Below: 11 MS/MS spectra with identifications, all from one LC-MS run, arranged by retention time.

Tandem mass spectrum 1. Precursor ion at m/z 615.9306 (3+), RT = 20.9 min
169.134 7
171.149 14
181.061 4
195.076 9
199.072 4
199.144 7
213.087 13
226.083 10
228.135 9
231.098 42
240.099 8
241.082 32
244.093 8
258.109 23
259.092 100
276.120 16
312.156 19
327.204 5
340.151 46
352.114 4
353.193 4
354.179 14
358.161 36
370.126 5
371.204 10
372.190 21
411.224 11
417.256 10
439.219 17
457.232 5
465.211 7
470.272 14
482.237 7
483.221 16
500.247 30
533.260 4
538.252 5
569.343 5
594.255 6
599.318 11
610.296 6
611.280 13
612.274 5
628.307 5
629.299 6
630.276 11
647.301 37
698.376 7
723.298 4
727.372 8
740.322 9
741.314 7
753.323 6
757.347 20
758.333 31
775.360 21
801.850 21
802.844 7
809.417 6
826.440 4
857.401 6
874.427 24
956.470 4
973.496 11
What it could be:
- ENPPVEDSSDEDDK[GG]R 90%
Mass error: +2.1 ppm
Ions assigned:
* 417.256 = y_2
* 647.301 = y_4
* 753.323 = y_12^2
* 801.850 = y_13^2
* 244.093 = b_2
* 629.299 = y_4-H2O
* 630.276 = y_4-NH3
* 758.333 = y_5-H2O
* 226.083 = b_2-H2O

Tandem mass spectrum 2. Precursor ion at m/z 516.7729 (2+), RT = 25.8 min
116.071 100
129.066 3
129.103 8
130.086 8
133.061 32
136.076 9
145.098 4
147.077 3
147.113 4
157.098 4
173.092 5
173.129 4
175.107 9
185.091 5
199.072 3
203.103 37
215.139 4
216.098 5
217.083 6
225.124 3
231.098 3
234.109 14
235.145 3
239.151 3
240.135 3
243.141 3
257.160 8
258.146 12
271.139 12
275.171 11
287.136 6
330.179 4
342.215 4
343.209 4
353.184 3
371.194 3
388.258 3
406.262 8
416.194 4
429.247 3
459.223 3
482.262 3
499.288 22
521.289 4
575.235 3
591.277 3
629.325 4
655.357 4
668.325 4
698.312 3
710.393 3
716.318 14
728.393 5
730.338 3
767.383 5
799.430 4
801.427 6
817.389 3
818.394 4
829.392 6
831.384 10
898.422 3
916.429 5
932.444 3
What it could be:
- SK[GG]ELGVATN 99%
Mass error: +6.3 ppm
Ions assigned:
* 133.061 = y_1
* 234.109 = y_2
* 330.179 = b_2
* 459.223 = b_3
* 629.325 = b_5
* 728.393 = b_6
* 799.430 = b_7
* 216.098 = y_2-H2O
* 217.083 = y_2-NH3
* 287.136 = y_3-H2O
* 710.393 = b_6-H2O

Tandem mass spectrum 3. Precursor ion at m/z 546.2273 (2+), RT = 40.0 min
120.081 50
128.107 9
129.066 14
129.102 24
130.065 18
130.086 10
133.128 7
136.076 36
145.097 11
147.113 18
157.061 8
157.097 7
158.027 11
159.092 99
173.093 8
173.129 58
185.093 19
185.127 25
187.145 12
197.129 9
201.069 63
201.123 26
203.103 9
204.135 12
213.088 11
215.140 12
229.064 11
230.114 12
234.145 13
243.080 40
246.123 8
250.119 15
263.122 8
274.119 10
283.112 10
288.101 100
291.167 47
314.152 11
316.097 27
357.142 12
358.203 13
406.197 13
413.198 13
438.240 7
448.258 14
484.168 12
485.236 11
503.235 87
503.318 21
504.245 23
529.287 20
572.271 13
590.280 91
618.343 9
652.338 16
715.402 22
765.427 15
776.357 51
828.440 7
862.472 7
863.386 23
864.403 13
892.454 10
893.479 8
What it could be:
- C[+125.0477]SWSPDGSK 90%
Ions assigned:
* 147.113 = y_1
* 234.145 = y_2
* 291.167 = y_3
* 406.197 = y_4
* 590.280 = y_6
* 776.357 = y_7
* 863.386 = y_8
* 316.097 = b_2
* 129.102 = y_1-H2O
* 130.086 = y_1-NH3
* 485.236 = y_5-H2O
* 572.271 = y_6-H2O
* 484.168 = b_3-H2O
* 201.069 = a_1
* 288.101 = a_2
* 157.097 = internal SP-CO
* 185.093 = internal SP
* 213.088 = internal PD
* 246.123 = internal SW-CO
* 274.119 = internal SW
* 357.142 = internal SPDG
* 159.092 = Imm-W

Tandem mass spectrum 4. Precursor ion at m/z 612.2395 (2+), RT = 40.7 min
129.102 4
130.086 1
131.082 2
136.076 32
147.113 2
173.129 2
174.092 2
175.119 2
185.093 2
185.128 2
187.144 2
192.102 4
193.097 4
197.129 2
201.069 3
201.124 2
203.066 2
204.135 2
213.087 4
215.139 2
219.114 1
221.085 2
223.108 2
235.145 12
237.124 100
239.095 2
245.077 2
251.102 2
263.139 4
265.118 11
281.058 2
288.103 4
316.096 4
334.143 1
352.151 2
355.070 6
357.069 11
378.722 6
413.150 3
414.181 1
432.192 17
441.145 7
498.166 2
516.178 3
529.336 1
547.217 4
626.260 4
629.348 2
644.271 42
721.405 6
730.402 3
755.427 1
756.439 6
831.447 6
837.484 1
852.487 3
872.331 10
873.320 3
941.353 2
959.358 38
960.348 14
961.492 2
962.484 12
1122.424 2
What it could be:
- TYSC[+125.0477]PDC[+125.0477]GK 90%
Ions assigned:
* 147.113 = y_1
* 204.135 = y_2
* 432.192 = y_3
* 547.217 = y_4
* 644.271 = y_5
* 872.331 = y_6
* 959.358 = y_7
* 1122.424 = y_8
* 265.118 = b_2
* 352.151 = b_3
* 129.102 = y_1-H2O
* 130.086 = y_1-NH3
* 414.181 = y_3-H2O
* 626.260 = y_5-H2O
* 941.353 = y_7-H2O
* 334.143 = b_3-H2O
* 237.124 = a_2
* 185.093 = internal PD-CO
* 213.087 = internal PD
* 223.108 = internal YS-CO
* 251.102 = internal YS
* 288.103 = internal SC[+125.0477]-CO
* 316.096 = internal SC[+125.0477]
* 413.150 = internal SC[+125.0477]P
* 441.145 = internal C[+125.0477]PD
* 498.166 = internal PDC[+125.0477]G
* 136.076 = Imm-Y

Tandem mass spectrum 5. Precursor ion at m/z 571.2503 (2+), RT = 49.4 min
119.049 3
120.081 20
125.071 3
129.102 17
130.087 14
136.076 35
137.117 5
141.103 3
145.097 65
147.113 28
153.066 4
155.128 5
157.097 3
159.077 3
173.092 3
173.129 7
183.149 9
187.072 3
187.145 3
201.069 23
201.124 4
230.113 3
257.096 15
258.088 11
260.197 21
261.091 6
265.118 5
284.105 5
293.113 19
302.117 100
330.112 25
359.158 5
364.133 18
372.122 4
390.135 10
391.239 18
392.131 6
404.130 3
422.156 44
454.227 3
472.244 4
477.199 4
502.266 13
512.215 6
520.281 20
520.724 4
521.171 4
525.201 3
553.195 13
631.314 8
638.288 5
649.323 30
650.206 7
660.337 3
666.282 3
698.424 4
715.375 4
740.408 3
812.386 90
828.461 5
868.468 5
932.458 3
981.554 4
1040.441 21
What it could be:
- TC[+125.0477]YEEMLK 90%
Ions assigned:
* 147.113 = y_1
* 260.197 = y_2
* 391.239 = y_3
* 520.281 = y_4
* 649.323 = y_5
* 812.386 = y_6
* 1040.441 = y_7
* 520.724 = y_7^2
* 330.112 = b_2
* 129.102 = y_1-H2O
* 130.087 = y_1-NH3
* 502.266 = y_4-H2O
* 631.314 = y_5-H2O
* 512.215 = y_7-NH3^2
* 302.117 = a_2
* 261.091 = internal EM
* 265.118 = internal YE-CO
* 293.113 = internal YE
* 364.133 = internal C[+125.0477]Y-CO
* 372.122 = internal EEM-H2O
* 390.135 = internal EEM
* 392.131 = internal C[+125.0477]Y
* 422.156 = internal YEE
* 521.171 = internal C[+125.0477]YE
* 553.195 = internal YEEM
* 136.076 = Imm-Y

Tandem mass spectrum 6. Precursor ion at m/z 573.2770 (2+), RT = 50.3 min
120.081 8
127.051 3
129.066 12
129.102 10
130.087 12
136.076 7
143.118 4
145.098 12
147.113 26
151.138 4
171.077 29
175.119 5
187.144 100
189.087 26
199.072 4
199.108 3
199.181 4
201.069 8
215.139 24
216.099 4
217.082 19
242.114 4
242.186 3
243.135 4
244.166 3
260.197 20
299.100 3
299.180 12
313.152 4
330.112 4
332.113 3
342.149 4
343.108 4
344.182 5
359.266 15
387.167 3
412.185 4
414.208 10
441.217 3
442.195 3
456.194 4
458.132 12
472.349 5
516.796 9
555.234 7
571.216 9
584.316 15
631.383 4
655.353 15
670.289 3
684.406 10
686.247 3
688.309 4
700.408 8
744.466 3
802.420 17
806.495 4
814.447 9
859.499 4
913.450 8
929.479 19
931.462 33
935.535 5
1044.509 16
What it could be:
- TDDNC[+125.0477]IVLK 90%
Ions assigned:
* 147.113 = y_1
* 260.197 = y_2
* 359.266 = y_3
* 472.349 = y_4
* 700.408 = y_5
* 814.447 = y_6
* 929.479 = y_7
* 1044.509 = y_8
* 217.082 = b_2
* 332.113 = b_3
* 129.102 = y_1-H2O
* 130.087 = y_1-NH3
* 242.186 = y_2-H2O
* 199.072 = b_2-H2O
* 189.087 = a_2
* 441.217 = internal C[+125.0477]IV
* 456.194 = internal NC[+125.0477]I
* 458.132 = internal DNC[+125.0477]
* 571.216 = internal DNC[+125.0477]I

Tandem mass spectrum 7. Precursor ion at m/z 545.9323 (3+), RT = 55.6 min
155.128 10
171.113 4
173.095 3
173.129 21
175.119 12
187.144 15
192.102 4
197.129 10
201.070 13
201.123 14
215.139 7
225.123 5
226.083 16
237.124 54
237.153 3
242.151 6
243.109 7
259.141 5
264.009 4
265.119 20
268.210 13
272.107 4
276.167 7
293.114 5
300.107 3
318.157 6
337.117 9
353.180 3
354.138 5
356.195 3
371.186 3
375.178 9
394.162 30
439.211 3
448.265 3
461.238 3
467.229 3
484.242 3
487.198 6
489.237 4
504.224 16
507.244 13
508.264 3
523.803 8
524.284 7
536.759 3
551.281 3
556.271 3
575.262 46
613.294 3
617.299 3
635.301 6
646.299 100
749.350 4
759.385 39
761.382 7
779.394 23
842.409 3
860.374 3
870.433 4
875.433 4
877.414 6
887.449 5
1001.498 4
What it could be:
- TYELQNQLAAC[+125.0477]TR 90%
Ions assigned:
* 175.119 = y_1
* 276.167 = y_2
* 504.224 = y_3
* 575.262 = y_4
* 646.299 = y_5
* 759.385 = y_6
* 887.449 = y_7
* 265.119 = b_2
* 394.162 = b_3
* 507.244 = b_4
* 635.301 = b_5
* 749.350 = b_6
* 877.414 = b_7
* 259.141 = y_2-NH3
* 487.198 = y_3-NH3
* 371.186 = y_6-H2O^2
* 556.271 = y_9-H2O^2
* 489.237 = b_4-H2O
* 617.299 = b_5-H2O
* 860.374 = b_7-NH3
* 237.124 = a_2
* 242.151 = internal LQ
* 243.109 = internal QN
* 293.114 = internal YE
* 356.195 = internal LQN

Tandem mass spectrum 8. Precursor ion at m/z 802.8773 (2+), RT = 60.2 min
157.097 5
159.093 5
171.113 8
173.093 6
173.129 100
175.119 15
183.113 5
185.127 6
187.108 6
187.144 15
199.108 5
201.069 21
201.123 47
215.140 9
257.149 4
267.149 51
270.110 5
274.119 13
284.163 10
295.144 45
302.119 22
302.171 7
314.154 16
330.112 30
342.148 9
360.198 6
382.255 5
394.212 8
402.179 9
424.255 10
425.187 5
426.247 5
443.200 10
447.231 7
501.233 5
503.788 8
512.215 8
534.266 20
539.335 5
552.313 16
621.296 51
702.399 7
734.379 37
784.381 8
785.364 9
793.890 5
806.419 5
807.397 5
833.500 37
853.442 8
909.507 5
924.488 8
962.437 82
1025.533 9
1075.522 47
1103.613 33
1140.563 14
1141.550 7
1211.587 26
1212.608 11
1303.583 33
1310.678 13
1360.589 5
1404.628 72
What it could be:
- TVTC[+125.0477]LC[+125.0477]LSSSGQR 90%
Ions assigned:
* 175.119 = y_1
* 360.198 = y_3
* 447.231 = y_4
* 534.266 = y_5
* 621.296 = y_6
* 734.379 = y_7
* 962.437 = y_8
* 1075.522 = y_9
* 1303.583 = y_10
* 1404.628 = y_11
* 201.123 = b_2
* 302.171 = b_3
* 183.113 = b_2-H2O
* 284.163 = b_3-H2O
* 512.215 = b_4-H2O
* 173.129 = a_2
* 302.119 = internal TC[+125.0477]-CO
* 314.154 = internal C[+125.0477]L-CO
* 330.112 = internal TC[+125.0477]
* 342.148 = internal C[+125.0477]L
* 425.187 = internal TC[+125.0477]L-H2O
* 443.200 = internal TC[+125.0477]L

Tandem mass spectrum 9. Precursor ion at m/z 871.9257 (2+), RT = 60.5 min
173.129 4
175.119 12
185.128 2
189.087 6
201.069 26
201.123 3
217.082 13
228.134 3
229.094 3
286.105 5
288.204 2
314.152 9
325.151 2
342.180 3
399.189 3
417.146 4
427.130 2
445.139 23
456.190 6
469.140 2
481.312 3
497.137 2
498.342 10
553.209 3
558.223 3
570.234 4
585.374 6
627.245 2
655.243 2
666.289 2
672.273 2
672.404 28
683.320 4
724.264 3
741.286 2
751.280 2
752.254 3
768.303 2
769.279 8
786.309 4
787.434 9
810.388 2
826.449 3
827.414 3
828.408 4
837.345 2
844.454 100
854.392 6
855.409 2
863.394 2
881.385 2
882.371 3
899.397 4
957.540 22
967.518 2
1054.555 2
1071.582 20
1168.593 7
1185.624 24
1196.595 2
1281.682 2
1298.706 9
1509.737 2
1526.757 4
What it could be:
- SEC[+125.0477]LNNIGDSSPLIR 90%
Ions assigned:
* 175.119 = y_1
* 288.204 = y_2
* 498.342 = y_4
* 585.374 = y_5
* 672.404 = y_6
* 787.434 = y_7
* 844.454 = y_8
* 957.540 = y_9
* 1071.582 = y_10
* 1185.624 = y_11
* 1298.706 = y_12
* 1526.757 = y_13
* 828.408 = y_14^2
* 217.082 = b_2
* 445.139 = b_3
* 558.223 = b_4
* 672.273 = b_5
* 786.309 = b_6
* 899.397 = b_7
* 481.312 = y_4-NH3
* 826.449 = y_8-H2O
* 1054.555 = y_10-NH3
* 1168.593 = y_11-NH3
* 1281.682 = y_12-NH3
* 1509.737 = y_13-NH3
* 427.130 = b_3-H2O
* 655.243 = b_5-NH3
* 768.303 = b_6-H2O
* 769.279 = b_6-NH3
* 881.385 = b_7-H2O
* 882.371 = b_7-NH3
* 189.087 = a_2
* 417.146 = a_3
* 228.134 = internal LN
* 229.094 = internal NN
* 342.180 = internal LNN
* 456.190 = internal C[+125.0477]LN
* 570.234 = internal C[+125.0477]LNN

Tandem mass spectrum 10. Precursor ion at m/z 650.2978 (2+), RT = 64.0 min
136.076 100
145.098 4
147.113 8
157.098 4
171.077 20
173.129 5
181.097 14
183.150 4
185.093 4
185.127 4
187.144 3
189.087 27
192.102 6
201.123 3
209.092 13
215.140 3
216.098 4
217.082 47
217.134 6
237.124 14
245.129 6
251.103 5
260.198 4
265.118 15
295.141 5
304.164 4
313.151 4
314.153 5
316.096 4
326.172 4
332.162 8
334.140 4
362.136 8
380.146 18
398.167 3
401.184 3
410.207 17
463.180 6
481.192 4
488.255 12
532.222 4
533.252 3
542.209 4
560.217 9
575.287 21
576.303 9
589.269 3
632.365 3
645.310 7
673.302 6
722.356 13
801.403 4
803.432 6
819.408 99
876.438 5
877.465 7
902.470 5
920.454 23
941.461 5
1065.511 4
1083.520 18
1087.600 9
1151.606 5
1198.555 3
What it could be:
- TDYTPFSC[+125.0477]LK 90%
Ions assigned:
* 147.113 = y_1
* 260.198 = y_2
* 488.255 = y_3
* 575.287 = y_4
* 722.356 = y_5
* 819.408 = y_6
* 410.207 = y_6^2
* 920.454 = y_7
* 1083.520 = y_8
* 1198.555 = y_9
* 217.082 = b_2
* 380.146 = b_3
* 481.192 = b_4
* 801.403 = y_6-H2O
* 1065.511 = y_8-H2O
* 362.136 = b_3-H2O
* 463.180 = b_4-H2O
* 189.087 = a_2
* 217.134 = internal PF-CO
* 237.124 = internal YT-CO
* 245.129 = internal PF
* 265.118 = internal YT
* 314.153 = internal PFS-H2O
* 316.096 = internal SC[+125.0477]
* 332.162 = internal PFS
* 560.217 = internal PFSC[+125.0477]
* 673.302 = internal PFSC[+125.0477]L
* 136.076 = Imm-Y

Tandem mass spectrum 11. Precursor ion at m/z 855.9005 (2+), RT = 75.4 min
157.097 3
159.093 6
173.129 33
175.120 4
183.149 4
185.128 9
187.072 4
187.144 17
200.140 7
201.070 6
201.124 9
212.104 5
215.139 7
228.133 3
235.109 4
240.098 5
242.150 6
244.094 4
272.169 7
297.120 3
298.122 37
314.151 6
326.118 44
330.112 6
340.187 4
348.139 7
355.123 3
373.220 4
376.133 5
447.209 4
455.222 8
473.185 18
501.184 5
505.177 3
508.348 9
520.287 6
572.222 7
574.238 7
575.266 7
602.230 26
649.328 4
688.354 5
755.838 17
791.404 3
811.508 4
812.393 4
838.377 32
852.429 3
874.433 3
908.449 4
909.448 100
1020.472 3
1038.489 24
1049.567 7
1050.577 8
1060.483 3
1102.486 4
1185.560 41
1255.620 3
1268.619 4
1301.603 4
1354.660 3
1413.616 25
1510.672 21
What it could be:
- SLPC[+125.0477]FEPYEFTPR 90%
Ions assigned:
* 175.120 = y_1
* 272.169 = y_2
* 373.220 = y_3
* 520.287 = y_4
* 649.328 = y_5
* 812.393 = y_6
* 909.448 = y_7
* 455.222 = y_7^2
* 1038.489 = y_8
* 1185.560 = y_9
* 1413.616 = y_10
* 1510.672 = y_11
* 755.838 = y_11^2
* 201.124 = b_2
* 1020.472 = y_8-H2O
* 173.129 = a_2
* 298.122 = internal PC[+125.0477]-CO
* 326.118 = internal PC[+125.0477]
* 348.139 = internal C[+125.0477]F-CO
* 376.133 = internal C[+125.0477]F
* 473.185 = internal PC[+125.0477]F
* 505.177 = internal C[+125.0477]FE
* 602.230 = internal PC[+125.0477]FE

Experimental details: Species of origin: Homo sapiens. Experimental condition: strain: HAP1; material: cells; dose: 5 µM; time: 4 hours; extract: diGly (ubiquitin remnant) peptide enrichment. The proteins had been digested by trypsin. Peptides were fragmented with HCD and the spectra were recorded on Q Exactive Plus.